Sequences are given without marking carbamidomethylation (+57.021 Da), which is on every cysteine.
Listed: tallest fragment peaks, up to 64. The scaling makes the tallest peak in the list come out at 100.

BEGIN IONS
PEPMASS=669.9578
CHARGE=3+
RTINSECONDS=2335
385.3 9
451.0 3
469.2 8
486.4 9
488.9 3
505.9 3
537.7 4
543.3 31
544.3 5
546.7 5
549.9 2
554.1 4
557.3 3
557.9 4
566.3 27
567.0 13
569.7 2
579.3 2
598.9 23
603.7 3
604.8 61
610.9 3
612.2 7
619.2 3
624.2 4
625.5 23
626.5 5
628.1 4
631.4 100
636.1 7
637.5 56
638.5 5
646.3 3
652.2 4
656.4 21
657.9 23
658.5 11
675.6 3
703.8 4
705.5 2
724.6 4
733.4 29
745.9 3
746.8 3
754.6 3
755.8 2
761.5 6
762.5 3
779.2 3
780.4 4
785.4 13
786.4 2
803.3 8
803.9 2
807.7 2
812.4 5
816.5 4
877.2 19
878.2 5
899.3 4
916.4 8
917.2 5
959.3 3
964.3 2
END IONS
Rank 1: S(+79.97)RSSS(+79.97)PDSKMELGTPLR (prob. 30%); or SRSS(+79.97)S(+79.97)PDSKMELGTPLR (prob. 30%); or SRS(+79.97)SS(+79.97)PDSKMELGTPLR (prob. 25%)
Protein: Serine/arginine repetitive matrix protein 2 (Srrm2, Q8BTI8); Species: Mus musculus
Assignments, taking the likeliest candidate: 385.3 (y3); 469.2 (y4-17); 486.4 (y4); 543.3 (y5); 544.3 (y5 13C); 566.3 (y10^2); 637.5 (parent-98^3); 656.4 (y6); 733.4 (b12^2); 779.2 (b7-98); 785.4 (y7); 786.4 (y7 13C); 803.3 (b14-18^2); 877.2 (b7); 878.2 (b7 13C); 916.4 (y8); 917.2 (y8 13C); 964.3 (b8)

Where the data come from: Material from Mus musculus was analysed. Experimental condition: run type: fraction series; material: testis; extract: phosphopeptides, SCX-IMAC enrichment; fraction: 10. The sample was digested using trypsin. Run on LTQ Orbitrap, fragmented with CID. Fragment m/z values are accurate only to about 0.5.